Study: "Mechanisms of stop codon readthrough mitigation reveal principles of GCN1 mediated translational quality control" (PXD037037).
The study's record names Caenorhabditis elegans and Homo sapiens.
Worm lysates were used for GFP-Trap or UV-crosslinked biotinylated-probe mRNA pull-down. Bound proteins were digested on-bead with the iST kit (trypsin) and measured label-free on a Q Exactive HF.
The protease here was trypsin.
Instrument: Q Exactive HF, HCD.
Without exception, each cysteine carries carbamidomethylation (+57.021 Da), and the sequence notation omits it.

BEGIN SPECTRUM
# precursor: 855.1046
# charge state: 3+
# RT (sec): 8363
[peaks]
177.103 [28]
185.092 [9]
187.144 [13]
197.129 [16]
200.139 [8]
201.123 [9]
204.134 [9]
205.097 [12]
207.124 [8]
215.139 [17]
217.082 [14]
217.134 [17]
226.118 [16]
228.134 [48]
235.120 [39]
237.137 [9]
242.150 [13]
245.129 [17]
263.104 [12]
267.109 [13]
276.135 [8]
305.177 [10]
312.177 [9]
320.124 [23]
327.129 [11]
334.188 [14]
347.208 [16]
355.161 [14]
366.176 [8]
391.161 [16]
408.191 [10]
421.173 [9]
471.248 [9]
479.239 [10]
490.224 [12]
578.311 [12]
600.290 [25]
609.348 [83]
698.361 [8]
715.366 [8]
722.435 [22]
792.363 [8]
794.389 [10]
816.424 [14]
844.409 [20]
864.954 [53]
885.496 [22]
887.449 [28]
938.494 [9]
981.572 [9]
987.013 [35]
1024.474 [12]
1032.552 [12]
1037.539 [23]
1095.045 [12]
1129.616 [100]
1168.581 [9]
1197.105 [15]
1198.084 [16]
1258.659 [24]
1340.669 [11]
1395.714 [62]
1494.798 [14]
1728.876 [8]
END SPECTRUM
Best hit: VAGFDTPFPHVHEPFYLPTVHR
Match confidence: near certain
Calculated mass: 2562.2808 Da
Precursor error: +4.3 ppm
Bond coverage: 17 of 21
Taxon: Caenorhabditis elegans
Fragment matches: GF-CO internal 177.103, a3 200.139, TV internal 201.123, GF internal 205.097, PH-CO internal 207.124, DT internal 217.082, PF-CO internal 217.134, b3 228.134, PH internal 235.120, HV internal 237.137, PF internal 245.129, FD internal 263.104, HE internal 267.109, AGF internal 276.135, y5++ 305.177, y2 312.177, GFD internal 320.124, PHV internal 334.188, VHE internal 366.176, AGFD internal 391.161, PFY internal 408.191, GFDT internal 421.173, PHVH internal 471.248, PFPH internal 479.239, b5 490.224, PFPHV internal 578.311, PHVHE internal 600.290, y5 609.348, y11++ 698.361, PFPHVH internal 715.366, y6 722.435, y13++ 816.424, y14++ 864.954, y7 885.496, y15++ 938.494, y16++ 987.013, y8 1032.552, y17++ 1037.539, y18++ 1095.045, y9 1129.616, b11 1168.581, y20++ 1197.105, y10 1258.659, y11 1395.714, y12 1494.798, y14 1728.876